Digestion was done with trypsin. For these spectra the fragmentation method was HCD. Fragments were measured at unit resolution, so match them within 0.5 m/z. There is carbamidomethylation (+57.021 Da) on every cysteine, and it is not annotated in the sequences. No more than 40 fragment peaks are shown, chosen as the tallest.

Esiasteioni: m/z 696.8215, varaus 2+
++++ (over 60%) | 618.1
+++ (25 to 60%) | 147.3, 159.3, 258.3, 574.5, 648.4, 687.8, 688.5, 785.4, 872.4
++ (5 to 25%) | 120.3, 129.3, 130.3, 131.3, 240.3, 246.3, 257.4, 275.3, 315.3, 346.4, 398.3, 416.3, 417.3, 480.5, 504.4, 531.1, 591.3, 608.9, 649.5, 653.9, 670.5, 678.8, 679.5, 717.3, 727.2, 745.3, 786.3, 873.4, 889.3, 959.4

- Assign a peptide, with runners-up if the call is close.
  1. SASSTSSHGSSAAQK, 0.99

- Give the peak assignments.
  a2+: 131.3
y1+: 147.3
b2+: 159.3
b3+: 246.3
y2-H2O+: 257.4
y2-NH3+: 258.3
y2+: 275.3
b4-H2O+: 315.3
y3+: 346.4
b5-H2O+: 416.3
y4+: 417.3
y10++: 480.5
y5+: 504.4
y11++: 531.1
y12++: 574.5
y6+: 591.3
y13++: 618.1
y7+: 648.4
y7+ iso1: 649.5
p-H2O++: 687.8
b8+: 745.3
y8+: 785.4
y8+ iso1: 786.3
y9+: 872.4
y9+ iso1: 873.4
b10+: 889.3
y10+: 959.4